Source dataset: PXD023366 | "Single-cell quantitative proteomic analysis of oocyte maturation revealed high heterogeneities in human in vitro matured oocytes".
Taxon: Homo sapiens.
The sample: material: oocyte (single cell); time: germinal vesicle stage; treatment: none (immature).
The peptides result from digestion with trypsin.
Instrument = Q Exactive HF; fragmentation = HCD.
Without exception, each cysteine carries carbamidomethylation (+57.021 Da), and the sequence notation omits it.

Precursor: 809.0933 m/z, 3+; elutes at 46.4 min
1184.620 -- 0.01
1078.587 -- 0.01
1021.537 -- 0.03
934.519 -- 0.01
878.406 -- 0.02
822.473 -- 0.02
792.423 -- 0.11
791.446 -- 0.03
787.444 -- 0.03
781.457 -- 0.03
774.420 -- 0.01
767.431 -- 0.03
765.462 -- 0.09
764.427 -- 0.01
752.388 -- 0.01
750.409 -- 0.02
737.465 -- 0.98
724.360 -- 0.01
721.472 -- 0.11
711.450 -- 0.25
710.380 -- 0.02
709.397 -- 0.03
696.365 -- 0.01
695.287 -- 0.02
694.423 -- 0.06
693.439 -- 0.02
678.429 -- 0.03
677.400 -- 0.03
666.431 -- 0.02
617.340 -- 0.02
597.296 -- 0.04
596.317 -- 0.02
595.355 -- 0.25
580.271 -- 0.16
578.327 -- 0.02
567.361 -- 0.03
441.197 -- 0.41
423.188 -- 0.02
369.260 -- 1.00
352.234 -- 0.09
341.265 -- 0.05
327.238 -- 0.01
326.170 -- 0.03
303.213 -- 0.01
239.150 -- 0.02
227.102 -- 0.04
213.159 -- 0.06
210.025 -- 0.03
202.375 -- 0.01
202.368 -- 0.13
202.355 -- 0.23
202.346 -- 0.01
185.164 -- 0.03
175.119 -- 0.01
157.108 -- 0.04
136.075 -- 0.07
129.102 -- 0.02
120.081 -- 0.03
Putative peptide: LRNPDLIQAGYYSFGLANEKR, 0.90
Modified residues: none
Formula: C109H169N31O32
Calculated mass: 2424.2550 Da
Bonds covered: 11 of 20
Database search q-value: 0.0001
Protein's organism: Homo sapiens
Observed mass: 2424.258 Da
Residues the ladder does not order: L1-D5, Q8-G10, G15-L16, A17-E19
Marked peaks: 120.081 = F immonium, 136.075 = Y immonium, 157.108 = y1-H2O, 175.119 = y1, 303.213 = y2, 596.317 = b5, 617.340 = y5, 709.397 = b6, 787.444 = y7, 822.473 = b7, 934.519 = y8, 1021.537 = y9, 1078.587 = b10, 1184.620 = y10